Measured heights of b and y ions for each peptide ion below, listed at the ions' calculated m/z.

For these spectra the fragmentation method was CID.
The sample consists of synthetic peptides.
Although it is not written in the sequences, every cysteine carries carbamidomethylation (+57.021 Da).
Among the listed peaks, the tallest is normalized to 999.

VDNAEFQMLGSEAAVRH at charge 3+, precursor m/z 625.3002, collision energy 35
moz=215.1026 I=50 ann=b2
moz=312.1779 I=30 ann=y2
moz=329.1456 I=40 ann=b3
moz=385.2012 I=10 ann=y7++
moz=400.1827 I=50 ann=b4
moz=411.2463 I=20 ann=y3
moz=413.7119 I=30 ann=y8++
moz=470.2540 I=20 ann=y9++
moz=482.2834 I=30 ann=y4
moz=529.2253 I=50 ann=b5
moz=535.7742 I=50 ann=y10++
moz=553.3205 I=30 ann=y5
moz=599.8035 I=100 ann=y11++
moz=673.3377 I=500 ann=y12++
moz=676.2937 I=20 ann=b6
moz=682.3631 I=20 ann=y6
moz=737.8590 I=669 ann=y13++
moz=773.3776 I=300 ann=y14++
moz=826.4166 I=30 ann=y8
moz=830.3990 I=999 ann=y15++
moz=859.9120 I=70 ann=b16++
moz=887.9125 I=410 ann=y16++
moz=935.3928 I=10 ann=b8

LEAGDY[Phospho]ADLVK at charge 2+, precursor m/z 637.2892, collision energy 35
moz=243.1339 I=300 ann=b2
moz=246.1812 I=50 ann=y2
moz=273.1683 I=10 ann=y5++
moz=314.1711 I=110 ann=b3
moz=359.2653 I=100 ann=y3
moz=371.1925 I=20 ann=b4
moz=394.6831 I=50 ann=y6++
moz=452.1966 I=30 ann=y7++
moz=474.2922 I=50 ann=y4
moz=480.7073 I=120 ann=y8++
moz=486.2195 I=100 ann=b5
moz=516.2259 I=849 ann=y9++
moz=545.3293 I=120 ann=y5
moz=580.7472 I=140 ann=y10++
moz=729.2491 I=30 ann=b6
moz=788.3590 I=130 ann=y6
moz=800.2863 I=40 ann=b7
moz=903.3859 I=100 ann=y7
moz=915.3132 I=90 ann=b8
moz=960.4074 I=440 ann=y8
moz=1028.3972 I=50 ann=b9
moz=1031.4445 I=999 ann=y9
moz=1127.4657 I=140 ann=b10
moz=1160.4871 I=20 ann=y10

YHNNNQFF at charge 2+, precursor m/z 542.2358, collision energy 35
moz=166.0863 I=140 ann=y1
moz=301.1295 I=50 ann=b2
moz=313.1547 I=430 ann=y2
moz=386.1621 I=50 ann=b6++
moz=415.1725 I=30 ann=b3
moz=441.2133 I=50 ann=y3
moz=459.6963 I=999 ann=b7++
moz=460.7041 I=230 ann=y7++
moz=529.2154 I=40 ann=b4
moz=555.2562 I=20 ann=y4
moz=643.2583 I=70 ann=b5
moz=669.2991 I=20 ann=y5
moz=771.3169 I=569 ann=b6
moz=783.3420 I=30 ann=y6
moz=918.3853 I=400 ann=b7
moz=920.4009 I=20 ann=y7

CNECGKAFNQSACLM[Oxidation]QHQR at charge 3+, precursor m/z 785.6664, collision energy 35
moz=275.0808 I=40 ann=b2
moz=303.1775 I=50 ann=y2
moz=358.1689 I=30 ann=y5++
moz=404.1234 I=60 ann=b3
moz=414.7109 I=20 ann=y6++
moz=440.2365 I=90 ann=y3
moz=484.1917 I=20 ann=b8++
moz=494.7262 I=30 ann=y7++
moz=530.2448 I=40 ann=y8++
moz=541.2131 I=40 ann=b9++
moz=564.1541 I=30 ann=b4
moz=568.2950 I=110 ann=y4
moz=573.7608 I=50 ann=y9++
moz=605.2424 I=10 ann=b10++
moz=621.1755 I=50 ann=b5
moz=637.7900 I=30 ann=y10++
moz=648.7584 I=40 ann=b11++
moz=684.2770 I=60 ann=b12++
moz=694.8115 I=60 ann=y11++
moz=715.3304 I=110 ann=y5
moz=749.2705 I=160 ann=b6
moz=764.2923 I=999 ann=b13++
moz=768.3458 I=410 ann=y12++
moz=803.8643 I=80 ann=y13++
moz=820.3076 I=30 ann=b7
moz=828.4145 I=50 ann=y6
moz=867.9117 I=30 ann=y14++
moz=896.4225 I=130 ann=y15++
moz=958.3813 I=20 ann=b16++
moz=967.3760 I=60 ann=b8
moz=976.4378 I=150 ann=y16++
moz=988.4451 I=120 ann=y7
moz=1026.9108 I=70 ann=b17++
moz=1040.9591 I=90 ann=y17++
moz=1059.4823 I=110 ann=y8
moz=1081.4189 I=20 ann=b9
moz=1090.9401 I=40 ann=b18++
moz=1146.5143 I=50 ann=y9
moz=1367.5468 I=10 ann=b12

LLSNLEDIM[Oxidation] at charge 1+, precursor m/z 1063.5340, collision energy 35
moz=428.2504 I=30 ann=b4
moz=523.2068 I=80 ann=y4
moz=541.3344 I=120 ann=b5
moz=636.2909 I=80 ann=y5
moz=670.3770 I=130 ann=b6
moz=750.3339 I=370 ann=y6
moz=785.4039 I=589 ann=b7
moz=837.3658 I=160 ann=y7
moz=898.4880 I=999 ann=b8
moz=950.4500 I=40 ann=y8

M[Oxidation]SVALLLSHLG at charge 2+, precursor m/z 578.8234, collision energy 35
moz=189.1234 I=90 ann=y2
moz=235.0747 I=200 ann=b2
moz=326.1823 I=220 ann=y3
moz=334.1431 I=440 ann=b3
moz=376.7369 I=10 ann=y7++
moz=405.1802 I=140 ann=b4
moz=412.2554 I=30 ann=y8++
moz=413.2143 I=649 ann=y4
moz=461.7896 I=90 ann=y9++
moz=484.7653 I=999 ann=b9++
moz=505.3057 I=260 ann=y10++
moz=518.2643 I=150 ann=b5
moz=526.2984 I=789 ann=y5
moz=541.3074 I=430 ann=b10++
moz=631.3484 I=280 ann=b6
moz=639.3824 I=599 ann=y6
moz=744.4324 I=270 ann=b7
moz=752.4665 I=400 ann=y7
moz=823.5036 I=979 ann=y8
moz=831.4645 I=160 ann=b8
moz=922.5720 I=200 ann=y9
moz=968.5234 I=529 ann=b9
moz=1009.6041 I=70 ann=y10

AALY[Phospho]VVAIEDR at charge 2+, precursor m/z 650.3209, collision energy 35
moz=256.1656 I=30 ann=b3
moz=290.1459 I=160 ann=y2
moz=302.1585 I=20 ann=y5++
moz=401.2269 I=80 ann=y7++
moz=419.1885 I=999 ann=y3
moz=499.1952 I=230 ann=b4
moz=522.7417 I=90 ann=y8++
moz=532.2725 I=529 ann=y4
moz=579.2838 I=949 ann=y9++
moz=598.2637 I=370 ann=b5
moz=603.3097 I=989 ann=y5
moz=614.8023 I=140 ann=y10++
moz=697.3320 I=649 ann=b6
moz=702.3781 I=340 ann=y6
moz=768.3691 I=509 ann=b7
moz=801.4465 I=290 ann=y7
moz=881.4532 I=919 ann=b8
moz=1010.4958 I=150 ann=b9
moz=1044.4762 I=250 ann=y8
moz=1125.5228 I=130 ann=b10
moz=1157.5602 I=40 ann=y9

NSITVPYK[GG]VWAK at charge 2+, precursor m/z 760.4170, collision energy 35
moz=315.1663 I=60 ann=b3
moz=404.2292 I=20 ann=y3
moz=416.2140 I=40 ann=b4
moz=503.2976 I=80 ann=y4
moz=515.2824 I=30 ann=b5
moz=552.8137 I=20 ann=y8++
moz=603.3375 I=20 ann=y9++
moz=659.8795 I=80 ann=y10++
moz=703.3956 I=50 ann=y11++
moz=745.4355 I=20 ann=y5
moz=908.4988 I=10 ann=y6
moz=1005.5516 I=999 ann=y7
moz=1104.6200 I=110 ann=y8
moz=1116.6047 I=10 ann=b9
moz=1205.6677 I=180 ann=y9
moz=1318.7518 I=10 ann=y10

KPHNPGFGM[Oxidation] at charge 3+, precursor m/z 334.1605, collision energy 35
moz=166.0532 I=193 ann=y1
moz=223.0747 I=35 ann=y2
moz=226.1550 I=140 ann=b2
moz=239.1321 I=53 ann=b4++
moz=287.6584 I=18 ann=b5++
moz=316.1692 I=35 ann=b6++
moz=363.2139 I=18 ann=b3
moz=388.1632 I=70 ann=y7++
moz=389.7034 I=88 ann=b7++
moz=418.2141 I=999 ann=b8++
moz=427.1646 I=88 ann=y4
moz=524.2173 I=35 ann=y5

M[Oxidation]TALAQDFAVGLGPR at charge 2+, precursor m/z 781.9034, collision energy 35
moz=249.0903 I=170 ann=b2
moz=272.1717 I=60 ann=y2
moz=320.1275 I=130 ann=b3
moz=329.1932 I=410 ann=y3
moz=433.2115 I=160 ann=b4
moz=442.2773 I=110 ann=y4
moz=499.2987 I=999 ann=y5
moz=504.2487 I=110 ann=b5
moz=565.8013 I=10 ann=y11++
moz=598.3671 I=330 ann=y6
moz=622.3433 I=10 ann=y12++
moz=632.3073 I=90 ann=b6
moz=657.8619 I=40 ann=y13++
moz=669.4042 I=270 ann=y7
moz=747.3342 I=130 ann=b7
moz=816.4727 I=270 ann=y8
moz=894.4026 I=50 ann=b8
moz=931.4996 I=500 ann=y9
moz=965.4397 I=110 ann=b9
moz=1059.5582 I=669 ann=y10
moz=1064.5081 I=330 ann=b10
moz=1121.5295 I=60 ann=b11
moz=1130.5953 I=789 ann=y11
moz=1234.6136 I=260 ann=b12
moz=1243.6793 I=340 ann=y12
moz=1291.6351 I=50 ann=b13
moz=1314.7164 I=110 ann=y13

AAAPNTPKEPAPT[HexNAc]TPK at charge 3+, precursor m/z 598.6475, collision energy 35
moz=214.1186 I=93 ann=b3
moz=373.7002 I=627 ann=y5++
moz=440.7298 I=23 ann=b9++
moz=457.7451 I=139 ann=y7++
moz=489.2562 I=46 ann=b10++
moz=522.2664 I=302 ann=y8++
moz=524.7747 I=674 ann=b11++
moz=526.2620 I=93 ann=b6
moz=586.3139 I=23 ann=y9++
moz=634.8403 I=163 ann=y10++
moz=649.3403 I=23 ann=y4
moz=685.3641 I=70 ann=y11++
moz=725.3646 I=163 ann=b13++
moz=742.3856 I=46 ann=y12++
moz=746.3931 I=697 ann=y5
moz=790.9119 I=999 ann=y13++
moz=817.4302 I=70 ann=y6
moz=826.4305 I=534 ann=y14++
moz=861.9491 I=70 ann=y15++
moz=880.4523 I=93 ann=b9
moz=914.4829 I=46 ann=y7
moz=1048.5422 I=209 ann=b11

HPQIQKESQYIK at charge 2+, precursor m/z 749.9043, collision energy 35
moz=235.1190 I=90 ann=b2
moz=260.1969 I=10 ann=y2
moz=423.2602 I=30 ann=y3
moz=431.2325 I=20 ann=b7++
moz=476.2616 I=20 ann=b4
moz=538.7778 I=30 ann=b9++
moz=604.3202 I=50 ann=b5
moz=620.3094 I=20 ann=b10++
moz=632.8484 I=50 ann=y10++
moz=638.3508 I=40 ann=y5
moz=676.8515 I=210 ann=b11++
moz=681.3748 I=559 ann=y11++
moz=732.4152 I=999 ann=b6
moz=767.3934 I=40 ann=y6
moz=861.4577 I=10 ann=b7
moz=895.4883 I=30 ann=y7
moz=948.4897 I=10 ann=b8
moz=1023.5469 I=20 ann=y8
moz=1136.6310 I=80 ann=y9
moz=1239.6117 I=20 ann=b10
moz=1264.6896 I=230 ann=y10
moz=1352.6957 I=10 ann=b11
moz=1361.7423 I=20 ann=y11